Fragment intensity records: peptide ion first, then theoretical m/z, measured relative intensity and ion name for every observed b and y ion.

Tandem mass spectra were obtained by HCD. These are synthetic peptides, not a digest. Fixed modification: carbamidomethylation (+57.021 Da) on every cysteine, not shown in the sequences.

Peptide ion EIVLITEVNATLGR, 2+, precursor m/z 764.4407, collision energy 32
175.119;27 [y1]
232.140;55 [y2]
243.134;335 [b2]
342.202;419 [b3]
345.224;28 [y3]
446.272;49 [y4]
455.286;187 [b4]
517.309;38 [y5]
568.370;23 [b5]
631.352;150 [y6]
669.418;7 [b6]
730.421;229 [y7]
859.463;234 [y8]
960.511;999 [y9]
1073.595;486 [y10]
1186.679;293 [y11]
1285.747;115 [y12]

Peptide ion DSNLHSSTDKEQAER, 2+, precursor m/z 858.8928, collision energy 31
317.109;220 [b3]
567.252;251 [b5]
644.300;743 [y11²⁺]
654.284;301 [b6]
760.395;208 [y6]
801.379;368 [y14²⁺]
976.469;220 [y8]
1063.501;412 [y9]
1150.533;999 [y10]
1287.592;477 [y11]
1542.667;193 [b14]

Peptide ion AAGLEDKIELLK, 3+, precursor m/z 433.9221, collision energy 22
143.081;132 [b2]
147.113;16 [y1]
200.103;13 [b3]
260.197;7 [y2]
308.207;2 [y5²⁺]
313.187;6 [b4]
372.255;4 [y6²⁺]
373.281;8 [y3]
429.768;24 [y7²⁺]
442.230;2 [b5]
464.243;1 [b9²⁺]
494.290;48 [y8²⁺]
502.324;11 [y4]
520.785;1 [b10²⁺]
550.832;36 [y9²⁺]
557.257;1 [b6]
579.342;999 [y10²⁺]
614.861;340 [y11²⁺]
685.352;3 [b7]
743.503;5 [y6]
798.436;1 [b8]
858.529;8 [y7]
927.478;1 [b9]
987.572;7 [y8]
1040.562;2 [b10]

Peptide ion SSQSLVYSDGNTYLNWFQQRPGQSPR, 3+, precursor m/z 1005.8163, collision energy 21
175.119;83 [y1]
390.162;159 [b4]
503.246;181 [b5]
602.314;294 [b6]
765.378;88 [b7]
996.495;84 [y16²⁺]
1025.006;98 [y17²⁺]
1082.520;172 [y18²⁺]
1126.036;456 [y19²⁺]
1207.567;999 [y20²⁺]
1257.101;764 [y21²⁺]
1313.643;174 [y22²⁺]
1357.160;107 [y23²⁺]

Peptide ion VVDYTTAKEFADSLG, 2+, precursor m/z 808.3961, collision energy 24
189.123;442 [y2]
199.144;672 [b2]
276.155;193 [y3]
314.171;639 [b3]
391.182;128 [y4]
462.219;121 [y5]
477.234;207 [b4]
577.790;49 [b10²⁺]
578.282;221 [b5]
609.288;67 [y6]
613.309;108 [b11²⁺]
670.822;495 [b12²⁺]
679.330;127 [b6]
714.338;999 [b13²⁺]
738.330;54 [y7]
750.367;213 [b7]
770.880;183 [b14²⁺]
866.425;214 [y8]
878.462;72 [b8]
937.463;250 [y9]
1007.504;169 [b9]
1038.510;333 [y10]
1139.558;439 [y11]
1154.573;319 [b10]
1225.610;302 [b11]
1302.621;176 [y12]
1340.637;369 [b12]
1417.648;491 [y13]
1427.669;536 [b13]

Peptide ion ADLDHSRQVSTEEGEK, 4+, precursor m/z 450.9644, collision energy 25
147.113;115 [y1]
167.092;14 [y3²⁺]
187.071;136 [b2]
276.155;23 [y2]
300.155;13 [b3]
333.177;338 [y3]
341.505;27 [b9³⁺]
346.659;23 [y6²⁺]
370.516;68 [b10³⁺]
398.191;30 [b7²⁺]
415.182;15 [b4]
462.219;482 [y4]
462.220;482 [b8²⁺]
462.892;90 [y12³⁺]
501.234;71 [y13³⁺]
511.754;196 [b9²⁺]
538.929;449 [y14³⁺]
555.270;302 [b10²⁺]
577.271;999 [y15³⁺]
591.262;174 [y5]
605.794;191 [b11²⁺]
625.305;93 [y11²⁺]
670.315;246 [b12²⁺]
692.310;118 [y6]
693.834;68 [y12²⁺]
734.837;15 [b13²⁺]
751.348;81 [y13²⁺]
779.342;51 [y7]